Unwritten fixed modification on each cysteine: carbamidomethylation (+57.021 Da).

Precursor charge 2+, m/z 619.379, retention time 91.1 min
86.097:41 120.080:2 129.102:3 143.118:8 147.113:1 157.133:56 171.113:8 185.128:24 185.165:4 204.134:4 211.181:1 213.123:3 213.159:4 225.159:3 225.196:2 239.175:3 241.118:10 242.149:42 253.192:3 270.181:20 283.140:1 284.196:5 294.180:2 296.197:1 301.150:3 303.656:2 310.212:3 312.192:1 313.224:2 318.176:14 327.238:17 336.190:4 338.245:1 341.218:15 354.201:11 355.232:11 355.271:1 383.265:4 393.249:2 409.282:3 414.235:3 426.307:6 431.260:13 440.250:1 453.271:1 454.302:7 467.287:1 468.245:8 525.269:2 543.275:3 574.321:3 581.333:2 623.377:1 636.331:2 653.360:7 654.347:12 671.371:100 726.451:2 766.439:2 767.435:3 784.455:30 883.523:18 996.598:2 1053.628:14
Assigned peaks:
147.11 → y1 +K
204.13 → y2 +G
318.18 → y3 +N
431.26 → y4 +L
574.32 → y5 +E[+14.0157]
671.37 → y6 +P
336.19 → y6^2
784.46 → y7 +I
883.52 → y8 +V
996.60 → y9 +L
1053.63 → y10 +G
185.13 → b2 +AI
242.15 → b3 +G
355.23 → b4 +L
454.30 → b5 +V
129.10 → y1-H2O
301.15 → y3-NH3
414.24 → y4-NH3
653.36 → y6-H2O
654.35 → y6-NH3
766.44 → y7-H2O
767.44 → y7-NH3
157.13 → a2
327.24 → a4
426.31 → a5
143.12 → int(IG-CO)
171.11 → int(IG)
185.17 → int(LV-CO)
213.12 → int(PE[+14.0157]-CO)
213.16 → int(LV)
241.12 → int(PE[+14.0157])
270.18 → int(GLV)
284.20 → int(IGL)
310.21 → int(VIP)
354.20 → int(IPE[+14.0157])
383.27 → int(IGLV)
453.27 → int(VIPE[+14.0157])
467.29 → int(IPE[+14.0157]L)
468.25 → int(PE[+14.0157]LN)
525.27 → int(PE[+14.0157]LNG)
86.10 → imm(L/I)
Hits: {"AIGLVIPE[+14.0157]LNGK": "very likely"}
Mods: methylation on E8; Calculated monoisotopic mass: 1236.7442 Da; Intensity explained: 90%; Bonds covered: 10 of 11; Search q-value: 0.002; Protein's organism: Streptococcus mutans; Observed mass: 1236.743 Da; Residues whose order the peaks leave open: A1-I2

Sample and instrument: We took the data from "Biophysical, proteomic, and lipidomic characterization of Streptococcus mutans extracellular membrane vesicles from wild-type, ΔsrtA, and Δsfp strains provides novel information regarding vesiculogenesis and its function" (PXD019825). Organism(s): Streptococcus mutans serotype C. Sample details: material: cytoplasmic membrane; medium: Terleckyj defined medium; genotype: wild type. Proteolysis was carried out with trypsin. The experiment used Q Exactive HF as its mass spectrometer.